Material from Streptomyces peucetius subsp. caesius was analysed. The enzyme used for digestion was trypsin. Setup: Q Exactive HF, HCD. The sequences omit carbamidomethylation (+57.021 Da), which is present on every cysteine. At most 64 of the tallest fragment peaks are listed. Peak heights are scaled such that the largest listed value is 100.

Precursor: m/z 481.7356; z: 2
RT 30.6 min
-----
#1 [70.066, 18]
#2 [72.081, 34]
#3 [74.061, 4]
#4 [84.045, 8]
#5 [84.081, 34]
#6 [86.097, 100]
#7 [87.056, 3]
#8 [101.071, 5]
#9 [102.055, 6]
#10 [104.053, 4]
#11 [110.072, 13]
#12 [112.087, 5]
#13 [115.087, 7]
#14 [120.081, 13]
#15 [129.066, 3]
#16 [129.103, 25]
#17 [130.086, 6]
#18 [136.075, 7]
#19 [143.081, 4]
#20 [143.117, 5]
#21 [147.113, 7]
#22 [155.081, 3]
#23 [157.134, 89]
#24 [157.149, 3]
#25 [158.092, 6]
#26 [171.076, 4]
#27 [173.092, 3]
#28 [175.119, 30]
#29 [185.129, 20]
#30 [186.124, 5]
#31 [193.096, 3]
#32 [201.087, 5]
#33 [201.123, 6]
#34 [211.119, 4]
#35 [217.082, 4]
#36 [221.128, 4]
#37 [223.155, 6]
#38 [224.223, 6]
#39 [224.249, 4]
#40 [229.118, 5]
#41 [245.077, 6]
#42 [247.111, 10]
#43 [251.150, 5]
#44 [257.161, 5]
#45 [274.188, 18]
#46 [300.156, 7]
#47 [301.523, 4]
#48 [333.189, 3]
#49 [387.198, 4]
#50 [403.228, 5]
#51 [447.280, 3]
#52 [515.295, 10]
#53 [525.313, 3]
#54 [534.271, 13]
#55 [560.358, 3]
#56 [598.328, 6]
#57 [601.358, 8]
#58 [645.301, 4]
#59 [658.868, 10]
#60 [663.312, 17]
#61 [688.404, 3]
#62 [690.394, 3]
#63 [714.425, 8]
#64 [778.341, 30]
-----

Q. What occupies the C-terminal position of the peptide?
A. Arginine, symbol R.

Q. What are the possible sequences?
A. ALDEMEVR (99%)

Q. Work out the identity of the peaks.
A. immonium V at 72.08; immonium E-H2O at 84.05; immonium L/I at 86.10; immonium E at 102.06; immonium M at 104.05; immonium R-NH3 at 112.09; a2 at 157.13; y1-NH3 at 158.09; y1 at 175.12; b2 at 185.13; int. LD-CO at 201.12; int. DE-CO at 217.08; int. LD at 229.12; int. DE at 245.08; y2-NH3 at 257.16; y2 at 274.19; b3 at 300.16; y3 at 403.23; y4 at 534.27; y5-H2O at 645.30; y5 at 663.31; y6 at 778.34